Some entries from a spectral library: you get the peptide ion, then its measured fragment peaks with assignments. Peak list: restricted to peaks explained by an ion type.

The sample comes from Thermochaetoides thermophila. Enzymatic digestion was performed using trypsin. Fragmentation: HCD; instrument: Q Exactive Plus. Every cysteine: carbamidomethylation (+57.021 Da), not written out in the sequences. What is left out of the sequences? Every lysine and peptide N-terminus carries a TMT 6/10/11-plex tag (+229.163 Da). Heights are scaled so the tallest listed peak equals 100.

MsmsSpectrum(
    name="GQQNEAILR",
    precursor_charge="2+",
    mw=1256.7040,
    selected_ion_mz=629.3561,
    peaks=[(112.086, 6, "imm R-17"), (158.092, 11, "y(1)-17"), (175.118, 84, "y(1)"), (230.169, 80, "cleaved tag"), (244.092, 6, "internal NE"), (271.176, 25, "y(2)-17"), (287.191, 15, "b(1)"), (288.202, 9, "y(2)"), (384.260, 6, "y(3)-17"), (387.255, 9, "a(2)"), (415.248, 13, "b(2)"), (472.323, 34, "y(4)"), (525.296, 7, "b(3)-18"), (543.307, 16, "b(3)"), (620.353, 16, "p-18(2+)"), (620.848, 41, "p-17(2+)"), (657.350, 18, "b(4)"), (698.381, 6, "y(6)-17"), (715.408, 8, "y(6)"), (758.401, 16, "a(5)"), (786.393, 68, "b(5)"), (843.471, 14, "y(7)"), (857.430, 100, "b(6)"), (942.518, 12, "a(7)"), (953.492, 6, "b(7)-17"), (954.497, 6, "y(8)-17"), (970.514, 75, "b(7)"), (1083.592, 43, "b(8)")]
)
Confidence: almost certain, 99%

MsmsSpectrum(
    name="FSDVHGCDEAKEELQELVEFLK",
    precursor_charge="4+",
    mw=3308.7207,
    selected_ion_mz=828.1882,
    peaks=[(110.071, 13, "imm H"), (120.080, 8, "imm F"), (229.117, 5, "internal VE"), (230.170, 14, "cleaved tag"), (237.134, 4, "internal VH"), (258.107, 4, "internal QE"), (371.191, 5, "internal ELQ"), (376.274, 55, "y(1)"), (408.215, 11, "b(5)(2+)"), (436.726, 6, "b(6)(2+)"), (489.359, 47, "y(2)"), (568.951, 4, "b(11)(3+)"), (569.284, 6, "b(11)(3+) 13C"), (574.254, 13, "b(8)(2+)"), (579.296, 49, "b(3)"), (611.965, 7, "b(12)(3+)"), (636.427, 55, "y(3)"), (638.776, 9, "b(9)(2+)"), (654.978, 26, "b(13)(3+)"), (678.364, 25, "b(4)"), (692.674, 22, "b(14)(3+)"), (735.360, 35, "b(15)(3+)"), (747.461, 8, "y(4)-18"), (765.469, 81, "y(4)"), (778.374, 100, "b(16)(3+)"), (815.421, 11, "b(5)"), (816.069, 32, "b(17)(3+)"), (849.089, 5, "b(18)(3+)"), (852.919, 6, "b(11)(2+)"), (864.538, 42, "y(5)"), (892.105, 6, "b(19)(3+)"), (917.448, 5, "b(12)(2+)"), (977.623, 12, "y(6)"), (981.967, 20, "b(13)(2+)"), (1038.509, 15, "b(14)(2+)"), (1102.531, 10, "b(15)(2+)"), (1106.663, 8, "y(7)"), (1167.058, 22, "b(16)(2+)"), (1223.602, 10, "b(17)(2+)"), (1248.157, 8, "y(17)(2+)"), (1273.133, 4, "b(18)(2+)")]
)
Confidence: almost certain, 99%

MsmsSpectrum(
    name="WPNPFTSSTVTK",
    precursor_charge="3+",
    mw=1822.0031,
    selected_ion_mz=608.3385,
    peaks=[(120.080, 6, "imm F"), (159.091, 4, "imm W"), (230.170, 18, "cleaved tag"), (328.165, 7, "internal PFT-18"), (346.175, 5, "internal PFT"), (376.275, 36, "y(1)"), (416.248, 16, "b(1)"), (477.322, 68, "y(2)"), (576.391, 30, "y(3)"), (627.344, 100, "b(3)"), (677.439, 16, "y(4)"), (747.443, 4, "y(5)-17"), (764.474, 11, "y(5)"), (843.472, 4, "a(5)"), (851.502, 14, "y(6)"), (871.464, 13, "b(5)"), (952.551, 13, "y(7)"), (972.512, 6, "b(6)"), (1059.534, 4, "b(7)"), (1229.608, 4, "b(9)-18")]
)
Confidence: almost certain, 99%

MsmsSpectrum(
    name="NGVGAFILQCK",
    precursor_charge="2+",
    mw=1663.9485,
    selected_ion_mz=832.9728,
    peaks=[(120.080, 8, "imm F"), (230.169, 75, "cleaved tag"), (376.274, 30, "y(1)"), (536.305, 36, "y(2)"), (664.364, 36, "y(3)"), (777.450, 39, "y(4)"), (824.469, 12, "p-17(2+)"), (890.529, 19, "y(5)"), (1037.599, 17, "y(6)"), (1108.642, 6, "y(7)"), (1165.651, 23, "y(8)"), (1264.732, 4, "y(9)"), (1304.719, 4, "y(10)-17"), (1321.746, 100, "y(10)")]
)
Confidence: highly likely, 90%

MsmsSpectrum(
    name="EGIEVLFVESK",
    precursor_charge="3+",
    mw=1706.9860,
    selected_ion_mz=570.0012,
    peaks=[(102.055, 1, "imm E"), (120.080, 50, "imm F"), (201.123, 5, "internal EV-28"), (219.149, 12, "internal FV-28"), (229.118, 5, "internal EV"), (230.169, 9, "cleaved tag"), (232.157, 1, "y(2)(2+)"), (233.164, 2, "internal LF-28"), (247.143, 4, "internal FV"), (261.159, 3, "internal LF"), (287.672, 2, "y(3)-18(2+)"), (337.206, 1, "y(4)-18(2+)"), (346.211, 1, "y(4)(2+)"), (359.212, 2, "b(1)"), (376.275, 26, "y(1)"), (416.231, 2, "b(2)"), (445.296, 1, "y(2)-18"), (463.306, 60, "y(2)"), (501.321, 2, "a(3)"), (529.317, 9, "b(3)"), (574.338, 12, "y(3)-18"), (592.349, 85, "y(3)"), (630.364, 3, "a(4)"), (658.359, 68, "b(4)"), (673.406, 2, "y(4)-18"), (691.417, 40, "y(4)"), (729.434, 7, "a(5)"), (757.427, 100, "b(5)"), (820.475, 2, "y(5)-18"), (838.485, 24, "y(5)"), (842.518, 5, "a(6)"), (870.512, 81, "b(6)"), (951.572, 2, "y(6)"), (989.582, 3, "a(7)"), (1017.579, 25, "b(7)"), (1116.642, 1, "b(8)")]
)
Confidence: almost certain, 99%